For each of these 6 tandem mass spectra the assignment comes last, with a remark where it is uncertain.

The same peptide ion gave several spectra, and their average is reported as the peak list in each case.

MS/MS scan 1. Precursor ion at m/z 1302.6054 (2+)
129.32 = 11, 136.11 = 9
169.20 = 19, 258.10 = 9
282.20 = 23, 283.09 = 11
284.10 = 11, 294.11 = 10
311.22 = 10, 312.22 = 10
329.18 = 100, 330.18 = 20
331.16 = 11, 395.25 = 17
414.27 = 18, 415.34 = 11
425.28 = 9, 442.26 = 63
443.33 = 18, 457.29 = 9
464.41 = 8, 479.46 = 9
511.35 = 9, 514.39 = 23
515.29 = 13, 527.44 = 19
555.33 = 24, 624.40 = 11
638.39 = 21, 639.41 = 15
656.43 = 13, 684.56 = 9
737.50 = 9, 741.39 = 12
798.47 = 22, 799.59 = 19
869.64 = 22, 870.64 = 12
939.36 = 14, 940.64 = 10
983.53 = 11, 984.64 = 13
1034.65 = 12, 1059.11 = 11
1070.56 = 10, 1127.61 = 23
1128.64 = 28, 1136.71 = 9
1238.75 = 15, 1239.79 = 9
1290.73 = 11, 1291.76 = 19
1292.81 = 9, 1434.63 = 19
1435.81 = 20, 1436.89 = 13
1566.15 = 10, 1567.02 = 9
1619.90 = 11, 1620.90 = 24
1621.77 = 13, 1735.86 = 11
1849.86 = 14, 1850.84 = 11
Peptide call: C[Carbamidomethyl]PALLTVNDGQ[Deamidated]GSYGSNAGGGLGYFK (moderate) / C[Carbamidomethyl]PALLTVN[Deamidated]DGQGSYGSNAGGGLGYFK (very low)
The doubt is over which residue is modified.
Ions assigned (first sequence): 294.11 y2; 457.29 y3; 514.39 y4; 684.56 y6; 741.39 y7; 798.47 y8; 983.53 y10; 1070.56 y11; 1127.61 y12; 1290.73 y13; 1434.63 y15; 1620.90 y17; 1849.86 y19; 258.10 b2; 329.18 b3; 442.26 b4; 555.33 b5; 656.43 b6; 984.64 b9; 311.22 b3-H2O; 425.28 b4-NH3; 638.39 b6-H2O; 737.50 b7-H2O; 414.27 a4; 527.44 a5; 869.64 y9 or b8; 1735.86 y18 or b17; 136.11 imm. Y; 443.33 b4 iso1; 1435.81 y15 iso1; 1850.84 y19 iso1

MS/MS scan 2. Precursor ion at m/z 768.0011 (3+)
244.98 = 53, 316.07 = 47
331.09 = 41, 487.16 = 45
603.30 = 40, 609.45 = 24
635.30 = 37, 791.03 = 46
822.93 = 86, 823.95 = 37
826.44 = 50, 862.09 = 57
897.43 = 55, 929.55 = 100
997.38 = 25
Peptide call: EDAEAAAADSM[Oxidation]DLDADAHRPSK (high)
Mods: oxidation on M11
Ions assigned: 331.09 y3; 487.16 y4; 822.93 y15++; 929.55 y18++; 244.98 b2; 316.07 b3

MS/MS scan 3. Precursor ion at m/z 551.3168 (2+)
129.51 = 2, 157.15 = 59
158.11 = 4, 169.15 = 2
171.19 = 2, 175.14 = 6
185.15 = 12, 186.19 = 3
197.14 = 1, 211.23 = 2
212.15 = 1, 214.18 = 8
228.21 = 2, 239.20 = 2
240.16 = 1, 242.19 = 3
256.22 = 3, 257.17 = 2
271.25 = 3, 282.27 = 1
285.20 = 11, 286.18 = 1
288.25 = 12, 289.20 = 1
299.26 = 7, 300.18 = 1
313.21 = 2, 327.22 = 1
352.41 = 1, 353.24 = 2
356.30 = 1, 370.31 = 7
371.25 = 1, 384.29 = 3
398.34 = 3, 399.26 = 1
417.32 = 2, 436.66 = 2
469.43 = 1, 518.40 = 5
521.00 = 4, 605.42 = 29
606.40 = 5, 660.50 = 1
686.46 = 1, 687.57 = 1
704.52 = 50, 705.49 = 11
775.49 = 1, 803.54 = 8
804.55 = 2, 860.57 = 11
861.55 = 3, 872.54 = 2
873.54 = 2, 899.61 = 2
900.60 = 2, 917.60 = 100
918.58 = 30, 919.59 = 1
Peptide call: AIGGVVSTEIR (very high)
Mods: none
Ions assigned: 175.14 y1; 288.25 y2; 518.40 y4; 605.42 y5; 704.52 y6; 803.54 y7; 860.57 y8; 917.60 y9; 185.15 b2; 242.19 b3; 299.26 b4; 398.34 b5; 214.18 a3; 370.31 a5; 157.15 a2 or y1-H2O; 399.26 b5 iso1; 606.40 y5 iso1; 705.49 y6 iso1; 804.55 y7 iso1; 861.55 y8 iso1; 918.58 y9 iso1

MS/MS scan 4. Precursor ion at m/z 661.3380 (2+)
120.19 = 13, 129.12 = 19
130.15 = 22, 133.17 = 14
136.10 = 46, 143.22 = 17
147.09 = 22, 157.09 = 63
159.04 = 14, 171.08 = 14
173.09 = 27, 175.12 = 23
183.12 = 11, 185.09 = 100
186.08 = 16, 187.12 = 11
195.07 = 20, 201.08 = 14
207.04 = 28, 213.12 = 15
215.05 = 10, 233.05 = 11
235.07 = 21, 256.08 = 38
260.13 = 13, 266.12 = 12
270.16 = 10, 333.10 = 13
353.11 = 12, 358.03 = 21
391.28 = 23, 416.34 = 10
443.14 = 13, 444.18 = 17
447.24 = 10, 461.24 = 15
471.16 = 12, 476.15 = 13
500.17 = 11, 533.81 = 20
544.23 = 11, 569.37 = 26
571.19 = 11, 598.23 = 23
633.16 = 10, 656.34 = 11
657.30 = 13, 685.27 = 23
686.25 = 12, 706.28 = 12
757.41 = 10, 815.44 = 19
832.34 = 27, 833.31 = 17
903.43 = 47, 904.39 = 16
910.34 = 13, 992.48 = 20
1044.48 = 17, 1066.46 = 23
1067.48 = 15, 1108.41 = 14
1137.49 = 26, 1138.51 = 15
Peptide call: ALAYAFSHQWK (very high)
Mods: none
Ions assigned: 147.09 y1; 333.10 y2; 461.24 y3; 598.23 y4; 685.27 y5; 832.34 y6; 903.43 y7; 1066.46 y8; 533.81 y8++; 1137.49 y9; 569.37 y9++; 185.09 b2; 256.08 b3; 129.12 y1-H2O; 444.18 y3-NH3; 706.28 b7-H2O; 157.09 a2; 391.28 a4; 443.14 y3-H2O or y7-H2O++; 136.10 imm. Y; 159.04 imm. W; 686.25 y5 iso1; 833.31 y6 iso1; 904.39 y7 iso1; 1067.48 y8 iso1; 1138.51 y9 iso1

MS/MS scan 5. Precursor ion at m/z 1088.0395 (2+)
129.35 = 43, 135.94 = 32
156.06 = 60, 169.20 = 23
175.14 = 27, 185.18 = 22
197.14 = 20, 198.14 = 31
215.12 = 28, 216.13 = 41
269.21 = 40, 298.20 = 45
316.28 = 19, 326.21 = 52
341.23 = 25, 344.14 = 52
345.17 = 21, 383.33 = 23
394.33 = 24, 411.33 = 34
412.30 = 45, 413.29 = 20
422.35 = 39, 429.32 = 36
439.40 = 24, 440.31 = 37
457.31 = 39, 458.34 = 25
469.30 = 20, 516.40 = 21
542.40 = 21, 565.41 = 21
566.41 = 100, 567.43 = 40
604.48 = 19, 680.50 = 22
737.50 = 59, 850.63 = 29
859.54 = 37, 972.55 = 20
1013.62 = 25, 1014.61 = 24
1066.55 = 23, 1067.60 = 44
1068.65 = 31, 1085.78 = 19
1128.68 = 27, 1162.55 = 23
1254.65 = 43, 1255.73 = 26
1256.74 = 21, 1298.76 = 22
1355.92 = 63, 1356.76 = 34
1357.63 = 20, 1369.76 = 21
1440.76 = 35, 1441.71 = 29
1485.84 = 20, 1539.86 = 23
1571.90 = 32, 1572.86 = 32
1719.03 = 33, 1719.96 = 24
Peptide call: AGSQIFSEGGLDYLGNPSLIH (very high)
Mods: none
Ions assigned: 156.06 y1; 269.21 y2; 469.30 y4; 566.41 y5; 680.50 y6; 737.50 y7; 850.63 y8; 1013.62 y9; 1128.68 y10; 1298.76 y12; 1355.92 y13; 1571.90 y15; 1719.03 y16; 129.35 b2; 216.13 b3; 344.14 b4; 457.31 b5; 604.48 b6; 1162.55 b12; 198.14 b3-H2O; 326.21 b4-H2O; 439.40 b5-H2O; 440.31 b5-NH3; 859.54 b9-H2O; 316.28 a4; 429.32 a5; 135.94 imm. Y; 567.43 y5 iso1; 1356.76 y13 iso1; 1572.86 y15 iso1; 1719.96 y16 iso1

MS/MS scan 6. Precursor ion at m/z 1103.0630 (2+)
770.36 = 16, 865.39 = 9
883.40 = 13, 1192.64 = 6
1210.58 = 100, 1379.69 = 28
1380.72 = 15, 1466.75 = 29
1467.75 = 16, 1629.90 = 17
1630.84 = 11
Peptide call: AIDYLYSGIPENVEAQPVAR (high)
Mods: none
Ions assigned: 770.36 y7; 1379.69 y13; 1466.75 y14; 1629.90 y15; 883.40 b8; 1192.64 y11-NH3; 865.39 b8-H2O; 1380.72 y13 iso1; 1467.75 y14 iso1; 1630.84 y15 iso1

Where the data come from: Taxon: Zea mays. Fragmentation | HCD. Fragments were measured at unit resolution, so match them within 0.5 m/z.